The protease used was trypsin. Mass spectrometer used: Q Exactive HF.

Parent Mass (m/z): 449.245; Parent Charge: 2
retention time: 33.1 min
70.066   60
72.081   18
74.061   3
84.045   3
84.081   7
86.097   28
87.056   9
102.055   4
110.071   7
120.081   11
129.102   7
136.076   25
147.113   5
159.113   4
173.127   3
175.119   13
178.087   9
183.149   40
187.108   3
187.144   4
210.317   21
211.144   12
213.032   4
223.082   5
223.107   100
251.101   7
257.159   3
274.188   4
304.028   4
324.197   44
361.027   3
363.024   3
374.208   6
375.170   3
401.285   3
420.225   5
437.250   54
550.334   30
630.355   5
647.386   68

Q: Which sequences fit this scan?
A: SYPIYVR
P(correct): 99%

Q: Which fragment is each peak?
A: immonium P 70.066 | immonium V 72.081 | immonium L/I 86.097 | immonium Y 136.076 | y1 175.119 | internal PI-CO 183.149 | internal PI 211.144 | a2 223.107 | b2 251.101 | y2-NH3 257.159 | y2 274.188 | y5²⁺ 324.197 | internal YPI 374.208 | y3-NH3 420.225 | y3 437.250 | y4 550.334 | y5-NH3 630.355 | y5 647.386

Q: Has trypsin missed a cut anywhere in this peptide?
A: No, none.

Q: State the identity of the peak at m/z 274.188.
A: Ion y2 is the peak at m/z 274.188: the last 2 residues (VR), charge 1+.

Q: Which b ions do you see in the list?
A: b2.

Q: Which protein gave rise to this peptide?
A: Heat shock protein 90, putative (TGME49_244560, A0A125YHZ8), residues 284 to 290.